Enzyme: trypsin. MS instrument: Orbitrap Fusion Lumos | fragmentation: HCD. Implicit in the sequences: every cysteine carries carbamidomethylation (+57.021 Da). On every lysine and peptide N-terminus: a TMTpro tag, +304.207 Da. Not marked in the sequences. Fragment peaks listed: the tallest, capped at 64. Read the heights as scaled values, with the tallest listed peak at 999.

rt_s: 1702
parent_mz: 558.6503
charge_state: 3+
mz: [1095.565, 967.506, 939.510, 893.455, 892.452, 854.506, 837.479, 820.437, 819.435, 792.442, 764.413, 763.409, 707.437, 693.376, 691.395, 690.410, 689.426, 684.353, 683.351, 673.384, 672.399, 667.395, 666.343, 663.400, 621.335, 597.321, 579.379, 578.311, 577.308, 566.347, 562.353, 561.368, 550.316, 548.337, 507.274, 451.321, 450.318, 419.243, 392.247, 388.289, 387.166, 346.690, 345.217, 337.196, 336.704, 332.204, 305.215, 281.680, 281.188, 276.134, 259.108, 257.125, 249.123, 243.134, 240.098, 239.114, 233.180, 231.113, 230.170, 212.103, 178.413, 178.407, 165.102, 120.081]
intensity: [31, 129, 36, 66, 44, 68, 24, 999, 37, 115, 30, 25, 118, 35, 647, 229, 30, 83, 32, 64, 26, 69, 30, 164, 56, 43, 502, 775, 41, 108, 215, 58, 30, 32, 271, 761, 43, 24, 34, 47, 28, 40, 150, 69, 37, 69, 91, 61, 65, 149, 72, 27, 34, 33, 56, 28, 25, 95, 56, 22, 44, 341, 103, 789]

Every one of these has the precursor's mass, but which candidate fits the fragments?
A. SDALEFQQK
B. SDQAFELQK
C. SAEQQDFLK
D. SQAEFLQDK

A = SDALEFQQK. Matched b and y ions per candidate: 11 for A, 5 for B, 2 for C and 3 for D.

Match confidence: very strong
Fragment annotation: 451.321 is y1 | 579.379 is y2 | 707.437 is y3 | 854.506 is y4 | 392.247 is b1 | 507.274 is b2 | 578.311 is b3 | 691.395 is b4 | 820.437 is b5 | 967.506 is b6 | 1095.565 is b7 | 561.368 is y2-18 | 562.353 is y2-17 | 281.680 is y2-17(2+) | 689.426 is y3-18 | 690.410 is y3-17 | 837.479 is y4-17 | 419.243 is y4-17(2+) | 673.384 is b4-18 | 550.316 is a3 | 663.400 is a4 | 792.442 is a5 | 939.510 is a6 | 243.134 is internal LE | 257.125 is internal QQ | 276.134 is internal FQ | 120.081 is Imm-F | 305.215 is whole tag